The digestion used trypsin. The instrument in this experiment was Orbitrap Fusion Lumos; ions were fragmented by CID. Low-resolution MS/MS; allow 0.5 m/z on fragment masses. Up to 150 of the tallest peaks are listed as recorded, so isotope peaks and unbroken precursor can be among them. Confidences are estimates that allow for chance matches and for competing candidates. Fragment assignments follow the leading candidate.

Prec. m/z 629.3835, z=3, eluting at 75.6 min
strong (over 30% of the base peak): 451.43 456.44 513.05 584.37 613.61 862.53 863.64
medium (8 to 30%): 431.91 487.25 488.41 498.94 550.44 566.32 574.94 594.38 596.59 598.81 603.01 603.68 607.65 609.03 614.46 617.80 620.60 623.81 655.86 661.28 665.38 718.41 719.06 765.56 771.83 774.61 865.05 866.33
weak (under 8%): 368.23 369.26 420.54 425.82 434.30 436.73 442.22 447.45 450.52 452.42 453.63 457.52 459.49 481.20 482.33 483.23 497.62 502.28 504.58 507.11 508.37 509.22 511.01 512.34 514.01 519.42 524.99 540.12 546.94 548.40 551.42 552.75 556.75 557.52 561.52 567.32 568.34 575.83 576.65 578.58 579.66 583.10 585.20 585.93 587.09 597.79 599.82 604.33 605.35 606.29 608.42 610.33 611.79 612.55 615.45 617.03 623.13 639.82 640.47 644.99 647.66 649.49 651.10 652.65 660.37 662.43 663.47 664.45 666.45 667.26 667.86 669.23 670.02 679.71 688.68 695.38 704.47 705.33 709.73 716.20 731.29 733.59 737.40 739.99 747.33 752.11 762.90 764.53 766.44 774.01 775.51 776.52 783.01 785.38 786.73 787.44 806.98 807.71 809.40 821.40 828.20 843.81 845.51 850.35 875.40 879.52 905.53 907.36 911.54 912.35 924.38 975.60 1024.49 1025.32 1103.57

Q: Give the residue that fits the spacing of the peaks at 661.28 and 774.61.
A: For a gap of 113.33, the match is leucine or isoleucine (L/I), with residue mass 113.08.

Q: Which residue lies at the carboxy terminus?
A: K, that is, lysine.

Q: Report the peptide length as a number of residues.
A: 12 amino acid residues.

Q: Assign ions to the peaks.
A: y1 +K[+304.2071] = 451.43; y2 +V = 550.44; y4 +TN = 765.56; y5 +P = 862.53; y5^2 = 431.91; y6^2 +L = 488.41; y8^2 +IH = 613.61; b4 = 661.28; b5 +I = 774.61; b6 +H = 911.54; b6^2 = 456.44; b7^2 +L = 513.05; b11^2 = 718.41; b9-18^2 = 603.01; precursor-18^3 = 623.81; y1+i = 452.42; y2+i = 551.42; b4+i = 662.43; y4+i = 766.44; b5+i = 775.51; y5+i = 863.64; b6+i = 912.35

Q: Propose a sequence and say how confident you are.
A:
- [+304.2071]-DIAGIHLPTNVK[+304.2071]: 0.99

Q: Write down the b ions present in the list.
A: b4, b5, b6, b7 and b11.

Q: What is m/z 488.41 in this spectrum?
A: It is y6^2 at m/z 488.41: the last 6 residues (LPTNVK), charge 2+.

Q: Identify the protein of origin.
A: Protein arginine N-methyltransferase 9 (PRMT9, Q6P2P2), residues 323 to 334.

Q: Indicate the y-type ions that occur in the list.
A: y1, y2, y4, y5, y6 and y8.